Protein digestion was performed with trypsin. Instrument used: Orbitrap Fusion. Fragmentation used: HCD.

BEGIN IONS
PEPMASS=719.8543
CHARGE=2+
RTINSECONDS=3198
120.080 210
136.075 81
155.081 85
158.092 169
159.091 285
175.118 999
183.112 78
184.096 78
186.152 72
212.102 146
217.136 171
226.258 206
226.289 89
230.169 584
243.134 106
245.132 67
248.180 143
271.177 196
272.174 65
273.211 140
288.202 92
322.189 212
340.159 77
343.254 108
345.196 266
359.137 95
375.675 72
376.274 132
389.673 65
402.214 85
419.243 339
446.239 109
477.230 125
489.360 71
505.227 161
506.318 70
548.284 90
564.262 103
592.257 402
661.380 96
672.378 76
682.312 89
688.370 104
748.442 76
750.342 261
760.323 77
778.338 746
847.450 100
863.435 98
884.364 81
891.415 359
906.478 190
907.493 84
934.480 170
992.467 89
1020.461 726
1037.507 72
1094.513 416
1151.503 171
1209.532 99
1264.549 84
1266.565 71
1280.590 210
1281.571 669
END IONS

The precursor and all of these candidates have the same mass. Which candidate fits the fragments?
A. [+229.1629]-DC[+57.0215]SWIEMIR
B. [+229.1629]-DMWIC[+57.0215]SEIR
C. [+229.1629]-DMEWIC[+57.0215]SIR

A

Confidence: high, 99%
Marked peaks:
| m/z | ion |
|---|---|
| 175.118 | y1 |
| 288.202 | y2 |
| 419.243 | y3 |
| 548.284 | y4 |
| 847.450 | y6 |
| 934.480 | y7 |
| 1094.513 | y8 |
| 345.196 | b1 |
| 505.227 | b2 |
| 592.257 | b3 |
| 778.338 | b4 |
| 891.415 | b5 |
| 1020.461 | b6 |
| 1151.503 | b7 |
| 158.092 | y1-17 |
| 271.177 | y2-17 |
| 402.214 | y3-17 |
| 760.323 | b4-18 |
| 477.230 | a2 |
| 564.262 | a3 |
| 750.342 | a4 |
| 992.467 | a6 |
| 217.136 | internal MI-28 |
| 243.134 | internal IE |
| 245.132 | internal MI |
| 159.091 | imm W |
| 230.169 | cleaved tag |